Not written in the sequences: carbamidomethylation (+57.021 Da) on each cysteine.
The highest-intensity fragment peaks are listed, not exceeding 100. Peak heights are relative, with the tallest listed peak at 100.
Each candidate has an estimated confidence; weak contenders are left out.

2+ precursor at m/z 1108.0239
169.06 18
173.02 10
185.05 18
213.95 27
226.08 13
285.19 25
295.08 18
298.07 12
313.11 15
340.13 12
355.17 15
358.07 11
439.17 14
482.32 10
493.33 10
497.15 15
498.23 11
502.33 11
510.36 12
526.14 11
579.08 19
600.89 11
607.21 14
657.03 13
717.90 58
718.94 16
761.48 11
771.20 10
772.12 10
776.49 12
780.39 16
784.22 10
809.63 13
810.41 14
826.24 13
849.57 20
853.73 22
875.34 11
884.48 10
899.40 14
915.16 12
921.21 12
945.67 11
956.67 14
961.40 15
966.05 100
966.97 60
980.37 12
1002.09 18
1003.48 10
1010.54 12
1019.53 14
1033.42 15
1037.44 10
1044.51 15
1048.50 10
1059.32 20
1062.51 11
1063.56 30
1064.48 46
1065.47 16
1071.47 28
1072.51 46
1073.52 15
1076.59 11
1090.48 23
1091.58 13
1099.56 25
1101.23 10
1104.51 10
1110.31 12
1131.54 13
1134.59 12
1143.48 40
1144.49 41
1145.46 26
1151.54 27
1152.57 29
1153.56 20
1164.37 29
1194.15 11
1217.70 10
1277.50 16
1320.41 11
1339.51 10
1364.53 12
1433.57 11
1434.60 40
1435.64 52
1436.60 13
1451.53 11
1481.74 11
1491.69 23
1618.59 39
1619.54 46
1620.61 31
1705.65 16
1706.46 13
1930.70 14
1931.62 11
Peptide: AAAAPGASPSPGGDAAWSEAGPGPR[+10.0083], 98%
PTMs: a heavy SILAC label on R25
Formula: C88[13C]6H141N25[15N]4O33
Error: +0.1 ppm
Explained intensity: 36%
Cleavages seen: 12 of 24
Protein match: DNA mismatch repair protein Msh6 (MSH6, P52701)
Species: Homo sapiens
Order not fixed by the main ion series: P5-G6, P11-A15, A16-W17, S18-A20, G21-P24
Fragment ions: {"966.05": "y21++", "717.90": "y15++", "1435.64": "b17+", "1072.51": "y24++", "1619.54": "y17+ isotope", "1434.60": "y15+", "1618.59": "y17+", "1063.56": "y24-H2O++", "213.95": "b3+", "285.19": "b4+", "1090.48": "y11-H2O+", "579.08": "b8-H2O+", "185.05": "y1+", "780.39": "y8+", "1705.65": "y18+", "1930.70": "y21+", "439.17": "b6+", "1706.46": "y18+ isotope", "1091.58": "y11-H2O+ isotope", "1436.60": "b17+ isotope", "510.36": "b7+", "761.48": "y16++", "1931.62": "y21+ isotope", "482.32": "a7+", "1037.44": "y10+", "493.33": "y5+"}

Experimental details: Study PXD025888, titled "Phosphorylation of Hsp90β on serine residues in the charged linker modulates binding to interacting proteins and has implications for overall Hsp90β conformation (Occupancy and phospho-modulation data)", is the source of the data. This one is from Homo sapiens. Which instrument? Orbitrap Fusion. Fragment m/z values are accurate only to about 0.5.